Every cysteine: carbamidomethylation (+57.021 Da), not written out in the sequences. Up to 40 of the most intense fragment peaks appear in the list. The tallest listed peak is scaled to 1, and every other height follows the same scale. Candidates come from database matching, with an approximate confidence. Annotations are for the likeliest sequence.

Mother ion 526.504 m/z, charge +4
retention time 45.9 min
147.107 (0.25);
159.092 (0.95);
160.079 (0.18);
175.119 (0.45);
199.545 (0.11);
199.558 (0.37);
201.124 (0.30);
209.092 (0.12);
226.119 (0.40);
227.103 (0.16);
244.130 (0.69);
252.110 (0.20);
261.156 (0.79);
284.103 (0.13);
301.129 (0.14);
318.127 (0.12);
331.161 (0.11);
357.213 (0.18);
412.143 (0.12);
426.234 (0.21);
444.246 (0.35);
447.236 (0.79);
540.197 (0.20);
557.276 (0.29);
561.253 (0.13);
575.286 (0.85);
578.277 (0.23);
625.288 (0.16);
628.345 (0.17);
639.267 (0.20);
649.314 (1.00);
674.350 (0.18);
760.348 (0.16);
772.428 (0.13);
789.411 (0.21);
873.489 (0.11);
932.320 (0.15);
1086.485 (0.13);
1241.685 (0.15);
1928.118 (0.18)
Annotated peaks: imm(W) = 159.09, int(LS) = 201.12, b2-H2O = 226.12, b2-NH3 = 227.10, b2 = 244.13, int(NH) = 252.11, y2 = 261.16, int(WN) = 301.13, int(MW) = 318.13, b3 = 357.21, int(CNH) = 412.14, b4-H2O = 426.23, b4 = 444.25, y3 = 447.24, int(CNHQ) = 540.20, b5-H2O = 557.28, y4-NH3 = 561.25, b5 = 575.29, y4 = 578.28, y5 = 649.31, b6 = 674.35, y6-NH3 = 760.35
Ranking: {"KDLSMVCNHQIQAMWNK": "near certain"}
Modified residues: only the fixed ones; Chemical formula: C89H143N27O26S3; Explained intensity: 72%; Cleavages seen: 9 of 16; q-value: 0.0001; Measured neutral mass: 2101.987 Da

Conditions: Material from Schistosoma mansoni was analysed. Recorded for this sample: material: esophageal fragment; time: adult, 45 days after mouse infection. The protease here was trypsin.